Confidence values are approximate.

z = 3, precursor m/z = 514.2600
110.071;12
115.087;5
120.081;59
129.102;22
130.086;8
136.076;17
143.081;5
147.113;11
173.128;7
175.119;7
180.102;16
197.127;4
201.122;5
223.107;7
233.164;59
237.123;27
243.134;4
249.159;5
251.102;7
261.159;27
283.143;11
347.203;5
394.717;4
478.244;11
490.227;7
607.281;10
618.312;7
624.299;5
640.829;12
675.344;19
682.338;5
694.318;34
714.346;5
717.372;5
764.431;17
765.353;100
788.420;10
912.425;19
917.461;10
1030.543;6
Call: IM(ox)SYIEIGKEEGR
Probability correct: 0.99
Not ruled out: n/a
Explained intensity: 18%
Cleavages seen: 9 of 12
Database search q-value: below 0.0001
Source protein: 1-pyrroline-5-carboxylate dehydrogenase (rocA, A0ABM5M4L2)
Protein's organism: Bacillus atrophaeus
Precursor neutral mass: 1539.758 Da
Stretches of unproven order: S3-Y4, E10-G12
Marked peaks: y6 675.344 | imm(Y) 136.076 | y11^2 640.829 | y8 917.461 | y7 788.420 | y4 490.227 | y1 175.119 | y5 618.312 | y9 1030.543 | y12^2 714.346 | b5 624.299 | b2-CH4SO 197.127 | y7^2 394.717

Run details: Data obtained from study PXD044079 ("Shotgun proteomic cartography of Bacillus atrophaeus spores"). The sample was obtained from Bacillus atrophaeus ATCC 9372. Recorded for this sample: strain: ATCC 9372; material: spores; extract: SDS-PAGE single band, trypsin digest. Cleavage enzyme: trypsin. The mass spectrometer used for acquisition was Q Exactive HF.